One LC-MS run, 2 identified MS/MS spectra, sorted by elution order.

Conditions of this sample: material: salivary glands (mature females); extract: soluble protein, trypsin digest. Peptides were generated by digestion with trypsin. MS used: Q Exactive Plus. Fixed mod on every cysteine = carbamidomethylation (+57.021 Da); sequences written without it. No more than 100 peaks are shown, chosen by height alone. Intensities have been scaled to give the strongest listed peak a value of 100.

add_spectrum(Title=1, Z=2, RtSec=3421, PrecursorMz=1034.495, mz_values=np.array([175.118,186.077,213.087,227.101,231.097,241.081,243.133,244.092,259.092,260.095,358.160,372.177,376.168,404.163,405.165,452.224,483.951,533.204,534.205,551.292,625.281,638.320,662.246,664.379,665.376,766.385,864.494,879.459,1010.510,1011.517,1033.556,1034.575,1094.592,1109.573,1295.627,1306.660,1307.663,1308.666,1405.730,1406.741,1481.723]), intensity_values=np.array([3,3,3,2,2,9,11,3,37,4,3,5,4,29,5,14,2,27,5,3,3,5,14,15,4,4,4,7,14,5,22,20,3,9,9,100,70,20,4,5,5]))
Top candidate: TLQDEWDAVMLQSFTQR
Conf.: 99%
Formula: C90H138N24O30S
Fragment ions:
- 175.118: y1
- 551.292: y4
- 638.320: y5
- 766.385: y6
- 879.459: y7
- 1010.510: y8
- 1011.517: y8 isotope
- 1109.573: y9
- 1295.627: y11
- 1481.723: y12

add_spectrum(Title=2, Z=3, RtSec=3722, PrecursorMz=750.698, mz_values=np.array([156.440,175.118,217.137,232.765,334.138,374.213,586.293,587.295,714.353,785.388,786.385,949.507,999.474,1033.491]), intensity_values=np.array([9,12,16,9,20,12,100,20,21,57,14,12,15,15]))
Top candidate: MLIGMVDCIFADVAQPDQAR
Conf.: 90%
Formula: C96H156N26O30S3
Fragment ions:
- 175.118: y1
- 217.137: a2
- 334.138: internal FAD
- 374.213: y3
- 586.293: y5
- 587.295: y5 isotope
- 714.353: y6
- 785.388: y7
- 786.385: y7 isotope
- 999.474: y9
- 1033.491: b9